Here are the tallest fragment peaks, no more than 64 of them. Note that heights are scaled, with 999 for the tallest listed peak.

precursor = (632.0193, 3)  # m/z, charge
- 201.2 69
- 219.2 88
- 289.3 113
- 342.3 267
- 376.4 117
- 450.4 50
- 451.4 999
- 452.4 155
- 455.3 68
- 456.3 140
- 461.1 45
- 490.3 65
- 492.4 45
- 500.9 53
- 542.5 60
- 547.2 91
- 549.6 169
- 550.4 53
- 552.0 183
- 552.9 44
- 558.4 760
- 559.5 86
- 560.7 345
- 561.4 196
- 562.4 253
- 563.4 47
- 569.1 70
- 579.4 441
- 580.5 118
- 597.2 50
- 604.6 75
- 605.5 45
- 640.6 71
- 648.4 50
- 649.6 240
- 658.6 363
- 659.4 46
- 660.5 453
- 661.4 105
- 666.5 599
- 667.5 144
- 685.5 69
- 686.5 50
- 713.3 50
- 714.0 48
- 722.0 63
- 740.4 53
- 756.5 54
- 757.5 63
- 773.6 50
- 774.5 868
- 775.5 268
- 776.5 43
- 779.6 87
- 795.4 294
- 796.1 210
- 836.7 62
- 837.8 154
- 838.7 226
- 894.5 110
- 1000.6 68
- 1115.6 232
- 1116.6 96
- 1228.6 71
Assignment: (itraq8)-ANGINPEDLSQK(itraq8) - 99%
PTMs: an iTRAQ 8-plex tag on the N-terminus and an iTRAQ 8-plex tag on K12
Chemical formula: C67[13C]14H136N22[15N]2O27
Calculated mass: 1893.0417 Da
Precursor error: -3.0 ppm
Backbone bonds with an ion: 10 of 11
Order taken from the database: P6-E7
Peaks accounted for: [(451.4, "y1"), (774.5, "b5"), (558.4, "b8^2"), (666.5, "y3"), (660.5, "b4"), (579.4, "y2"), (658.6, "b10^2"), (560.7, "y7^2"), (775.5, "b5 13C"), (562.4, "y2-NH3"), (649.6, "b10-H2O^2"), (1115.6, "b8"), (552.0, "y7-H2O^2"), (549.6, "b8-H2O^2"), (452.4, "y1 13C"), (667.5, "y3 13C"), (580.5, "y2 13C"), (376.4, "b1"), (894.5, "y5"), (661.4, "b4 13C"), (1116.6, "b8 13C"), (547.2, "b3"), (779.6, "y4"), (1228.6, "b9"), (1000.6, "b7"), (490.3, "b2"), (757.5, "b5-NH3"), (756.5, "b5-H2O"), (500.9, "b7^2"), (648.4, "y3-H2O"), (563.4, "y2-NH3 13C")]

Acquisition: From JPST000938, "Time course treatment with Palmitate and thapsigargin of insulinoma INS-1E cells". Organism: Rattus rattus. Proteins were proteolysed with trypsin. Setup: LTQ Orbitrap Velos, CID. Fragment masses are of low resolution, good to about 0.5 m/z.